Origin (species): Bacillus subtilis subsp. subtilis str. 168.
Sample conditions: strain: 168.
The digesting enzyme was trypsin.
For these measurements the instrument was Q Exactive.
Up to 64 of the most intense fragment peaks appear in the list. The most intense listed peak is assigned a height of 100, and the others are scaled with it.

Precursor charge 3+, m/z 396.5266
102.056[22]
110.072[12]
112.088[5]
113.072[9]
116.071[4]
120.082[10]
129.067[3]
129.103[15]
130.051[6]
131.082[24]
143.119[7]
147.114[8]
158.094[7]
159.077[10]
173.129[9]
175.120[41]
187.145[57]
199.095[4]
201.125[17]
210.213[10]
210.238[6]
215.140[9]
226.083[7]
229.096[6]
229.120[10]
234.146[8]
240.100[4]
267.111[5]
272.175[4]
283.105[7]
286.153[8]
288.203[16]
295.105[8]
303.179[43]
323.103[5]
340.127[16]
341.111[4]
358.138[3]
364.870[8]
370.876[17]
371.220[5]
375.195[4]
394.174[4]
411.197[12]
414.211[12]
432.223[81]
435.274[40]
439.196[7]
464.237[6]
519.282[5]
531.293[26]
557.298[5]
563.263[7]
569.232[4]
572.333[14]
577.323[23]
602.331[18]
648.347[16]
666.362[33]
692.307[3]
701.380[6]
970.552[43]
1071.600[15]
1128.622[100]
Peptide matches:
1. ENGGVEAVEQR: 0.99
Modified residues: none | Molecular formula: C47H78N16O20 | Theoretical neutral mass: 1186.5578 Da | Share of listed intensity explained: 33% | Bond coverage: 6 of 10 | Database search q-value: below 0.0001 | Protein: Phosphoserine aminotransferase (serC, P80862) | Observed mass: 1186.558 Da | Order taken from the database: E1-G4, V5-E6
Labelled peaks: 102.056 a1 | 112.088 imm. R-NH3 | 158.094 y1-NH3 | 175.120 y1 | 226.083 b2-H2O | 229.096 int. NGG | 283.105 b3-H2O | 286.153 y2-NH3 | 303.179 y2 | 340.127 b4-H2O | 341.111 b4-NH3 | 358.138 b4 | 414.211 y3-H2O | 432.223 y3 | 439.196 b5-H2O | 464.237 y9-NH3^2 | 531.293 y4 | 602.331 y5